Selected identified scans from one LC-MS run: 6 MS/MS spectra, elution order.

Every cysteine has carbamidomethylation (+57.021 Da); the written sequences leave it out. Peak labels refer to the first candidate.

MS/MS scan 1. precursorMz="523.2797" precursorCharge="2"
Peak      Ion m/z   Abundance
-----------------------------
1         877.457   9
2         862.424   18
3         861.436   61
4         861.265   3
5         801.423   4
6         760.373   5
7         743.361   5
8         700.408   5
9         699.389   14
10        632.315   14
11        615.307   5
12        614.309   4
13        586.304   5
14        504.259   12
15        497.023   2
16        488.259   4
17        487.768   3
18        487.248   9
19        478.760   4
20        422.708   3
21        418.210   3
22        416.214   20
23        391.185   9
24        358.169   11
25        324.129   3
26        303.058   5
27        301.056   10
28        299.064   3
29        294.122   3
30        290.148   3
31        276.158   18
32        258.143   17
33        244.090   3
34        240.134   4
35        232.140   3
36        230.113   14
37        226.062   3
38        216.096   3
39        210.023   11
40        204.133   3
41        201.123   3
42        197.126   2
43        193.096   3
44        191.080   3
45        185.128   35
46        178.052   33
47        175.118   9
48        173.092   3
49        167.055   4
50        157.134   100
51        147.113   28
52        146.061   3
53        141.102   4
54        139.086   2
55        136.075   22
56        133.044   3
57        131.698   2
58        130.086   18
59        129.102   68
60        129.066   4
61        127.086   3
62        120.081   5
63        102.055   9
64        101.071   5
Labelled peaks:
ion	m/z
a2	157.134
y1-18	129.102
y7	861.436
b2	185.128
y1	147.113
y2	276.158
y1-17	130.086
y2-18	258.143
y5	632.315
int(TQ)	230.113
y4	504.259
y3	391.185
y4-17	487.248
immonium E	102.055
immonium Q	101.071
y6-17	743.361
y6	760.373
y5-17	615.307
y5-18	614.309
y8-18^2	478.760
y8^2	487.768
y7-17^2	422.708
Proposed peptide: AITQQLDEK - 99%

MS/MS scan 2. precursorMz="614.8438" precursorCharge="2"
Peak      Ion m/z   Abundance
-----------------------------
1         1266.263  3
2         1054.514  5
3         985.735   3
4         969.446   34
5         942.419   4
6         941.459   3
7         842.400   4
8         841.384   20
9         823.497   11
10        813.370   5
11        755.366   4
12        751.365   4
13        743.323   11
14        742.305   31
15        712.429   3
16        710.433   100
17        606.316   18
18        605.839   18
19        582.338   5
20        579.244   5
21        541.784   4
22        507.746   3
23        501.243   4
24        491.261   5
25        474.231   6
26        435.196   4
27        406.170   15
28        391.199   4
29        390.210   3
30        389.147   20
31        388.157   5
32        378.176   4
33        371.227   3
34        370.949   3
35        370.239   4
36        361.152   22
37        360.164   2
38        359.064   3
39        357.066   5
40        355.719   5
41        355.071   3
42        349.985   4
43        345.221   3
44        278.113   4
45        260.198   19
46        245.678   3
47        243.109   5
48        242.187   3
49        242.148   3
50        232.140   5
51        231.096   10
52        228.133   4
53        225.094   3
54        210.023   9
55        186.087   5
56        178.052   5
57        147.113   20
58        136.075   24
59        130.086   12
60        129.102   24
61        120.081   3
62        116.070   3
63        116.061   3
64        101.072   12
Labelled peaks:
ion	m/z
y7	710.433
immonium Y	136.075
y1-18	129.102
y1	147.113
b4-17	389.147
precursor-18^2	605.839
b4	406.170
a1	101.072
y1-17	130.086
b2	186.087
b4-18	388.157
y7^2	355.719
b3	243.109
a4	378.176
b5-18	501.243
b8-17	755.366
int(GGYI)	391.199
int(GGY)	278.113
b11^2	541.784
b3-18	225.094
Proposed peptide: QGGYIPGVRPGK - 90%

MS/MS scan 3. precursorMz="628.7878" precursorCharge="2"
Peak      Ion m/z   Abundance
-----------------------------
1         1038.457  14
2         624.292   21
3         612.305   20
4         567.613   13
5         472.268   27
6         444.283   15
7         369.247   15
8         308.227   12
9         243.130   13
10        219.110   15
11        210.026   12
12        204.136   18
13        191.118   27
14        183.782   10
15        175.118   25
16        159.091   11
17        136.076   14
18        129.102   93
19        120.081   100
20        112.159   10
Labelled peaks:
ion	m/z
immonium F	120.081
y1-18	129.102
a2	191.118
y6	624.292
y2	204.136
b2	219.110
y9	1038.457
immonium Y	136.076
immonium W	159.091
Proposed peptide: FANWNGEYAGK - 90%

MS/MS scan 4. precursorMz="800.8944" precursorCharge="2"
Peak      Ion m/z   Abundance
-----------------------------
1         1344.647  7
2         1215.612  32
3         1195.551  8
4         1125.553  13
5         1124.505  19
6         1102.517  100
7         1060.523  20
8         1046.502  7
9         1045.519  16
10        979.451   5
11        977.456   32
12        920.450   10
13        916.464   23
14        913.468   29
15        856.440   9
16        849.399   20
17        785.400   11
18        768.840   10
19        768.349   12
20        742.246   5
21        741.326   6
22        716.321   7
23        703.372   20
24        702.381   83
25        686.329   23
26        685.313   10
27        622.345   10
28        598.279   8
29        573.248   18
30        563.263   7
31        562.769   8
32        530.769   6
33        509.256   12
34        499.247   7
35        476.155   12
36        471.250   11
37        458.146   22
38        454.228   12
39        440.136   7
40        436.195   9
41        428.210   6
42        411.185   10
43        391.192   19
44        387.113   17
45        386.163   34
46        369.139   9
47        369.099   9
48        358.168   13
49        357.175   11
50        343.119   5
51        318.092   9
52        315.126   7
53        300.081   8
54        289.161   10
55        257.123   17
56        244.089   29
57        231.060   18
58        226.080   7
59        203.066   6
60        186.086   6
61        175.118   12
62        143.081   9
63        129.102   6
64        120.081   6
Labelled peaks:
ion	m/z
y10	1102.517
y6	702.381
b4	386.163
y11	1215.612
y8	916.464
y3	391.192
b3	257.123
y9	1045.519
a4	358.168
y1	175.118
a5	471.250
int(NEL)	357.175
b7	685.313
b2	143.081
b4-17	369.139
b5	499.247
y12	1344.647
int(ANE)	315.126
int(ANEL)	428.210
b10-17	979.451
Proposed peptide: AANELGEDVPTISER - 99%
Likely interfering peptide: DDSSAFGAYLHM[Oxidation]GGR [z=2] - b2 231.060, y3 289.161, b3 318.092, y4 436.195, y7 849.399, y9 977.456

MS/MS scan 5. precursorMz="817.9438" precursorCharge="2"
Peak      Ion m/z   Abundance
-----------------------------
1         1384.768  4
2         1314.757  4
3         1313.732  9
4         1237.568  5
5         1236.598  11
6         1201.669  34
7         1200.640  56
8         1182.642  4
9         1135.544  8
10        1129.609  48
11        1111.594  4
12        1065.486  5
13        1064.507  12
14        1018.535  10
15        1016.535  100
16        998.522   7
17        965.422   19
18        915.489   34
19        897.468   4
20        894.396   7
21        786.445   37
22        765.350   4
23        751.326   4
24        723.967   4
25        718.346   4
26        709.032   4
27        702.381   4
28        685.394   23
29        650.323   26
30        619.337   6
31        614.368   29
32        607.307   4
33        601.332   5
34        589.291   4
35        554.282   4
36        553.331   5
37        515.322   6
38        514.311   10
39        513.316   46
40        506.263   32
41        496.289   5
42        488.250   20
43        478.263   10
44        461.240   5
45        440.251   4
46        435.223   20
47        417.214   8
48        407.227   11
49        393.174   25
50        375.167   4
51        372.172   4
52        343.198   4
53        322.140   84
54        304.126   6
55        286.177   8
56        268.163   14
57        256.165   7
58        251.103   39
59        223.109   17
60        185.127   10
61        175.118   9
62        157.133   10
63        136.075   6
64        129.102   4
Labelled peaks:
ion	m/z
y9	1016.535
b3	322.140
y11	1200.640
y10	1129.609
y4	513.316
b2	251.103
y7	786.445
y8	915.489
b5	506.263
y5	614.368
y6	685.394
b5-18	488.250
b4	435.223
a2	223.109
a4	407.227
int(AI-28)	157.133
int(AI)	185.127
a5	478.263
y12	1313.732
y1	175.118
b4-18	417.214
int(AIA)	256.165
y9-18	998.522
immonium Y	136.075
b3-18	304.126
b6	619.337
y4-17	496.289
b6-18	601.332
y10-18	1111.594
b7-18	702.381
int(TPQL)	440.251
y13	1384.768
y11-18	1182.642
y8-18	897.468
Proposed peptide: SYAIAITETATPQLR - 99%
Likely interfering peptide: ATILTAVAEDPTGYGR [z=2] - b3 286.177, y6 650.323, y7 765.350, y8 894.396

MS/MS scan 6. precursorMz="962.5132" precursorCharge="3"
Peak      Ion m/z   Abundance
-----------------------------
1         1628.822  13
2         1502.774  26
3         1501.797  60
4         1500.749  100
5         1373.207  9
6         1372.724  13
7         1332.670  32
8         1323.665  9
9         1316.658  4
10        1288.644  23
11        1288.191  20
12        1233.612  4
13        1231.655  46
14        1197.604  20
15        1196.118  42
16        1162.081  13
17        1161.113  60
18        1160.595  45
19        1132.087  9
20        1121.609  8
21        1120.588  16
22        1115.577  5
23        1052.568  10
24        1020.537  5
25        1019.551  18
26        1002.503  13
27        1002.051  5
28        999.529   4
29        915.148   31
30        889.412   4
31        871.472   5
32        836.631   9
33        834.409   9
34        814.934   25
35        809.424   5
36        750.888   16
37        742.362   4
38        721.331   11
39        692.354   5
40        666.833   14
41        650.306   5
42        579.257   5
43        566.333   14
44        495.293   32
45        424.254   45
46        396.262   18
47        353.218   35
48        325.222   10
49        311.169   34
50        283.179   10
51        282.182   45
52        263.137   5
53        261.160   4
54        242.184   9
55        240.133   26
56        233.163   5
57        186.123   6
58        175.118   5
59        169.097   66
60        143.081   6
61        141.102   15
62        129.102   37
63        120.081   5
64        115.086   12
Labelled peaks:
ion	m/z
y14	1500.749
int(AP)	169.097
y23^2	1231.655
int(PAL)	282.182
b5	424.254
y21^2	1160.595
y22^2	1196.118
int(APAL)	353.218
b4	311.169
b6	495.293
y12	1332.670
y26^3	915.148
b3	240.133
y15^2	814.934
y24^2	1288.191
y9	1019.551
a5	396.262
y10	1120.588
y14^2	750.888
int(AP-28)	141.102
b7	566.333
y12^2	666.833
a2	115.086
int(IK)	242.184
y20^2	1132.087
b2	143.081
int(FI-28)	233.163
y16^2	871.472
y1	175.118
immonium F	120.081
y7	809.424
int(FI)	261.160
y14-17^2	742.362
Proposed peptide: AAPALAAGCTFIIKPAPDTPLSAYELAR - 99%

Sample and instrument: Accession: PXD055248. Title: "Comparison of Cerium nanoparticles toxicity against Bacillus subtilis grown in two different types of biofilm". The sample originates from Bacillus subtilis. The study compares the proteome of Bacillus subtilis grown in two biofilm modes, pellicle biofilm and swarming, and the bacterial response to cerium oxide and SiO2 nanoparticles at high and low concentrations in each mode. Shotgun proteomics was used to find differences linked to growth mode, such as sporulation, and to nanoparticle exposure, such as iron homeostasis. Sample details: strain: NCIB3610. Protease: trypsin. Mass spectrometer used: Q Exactive.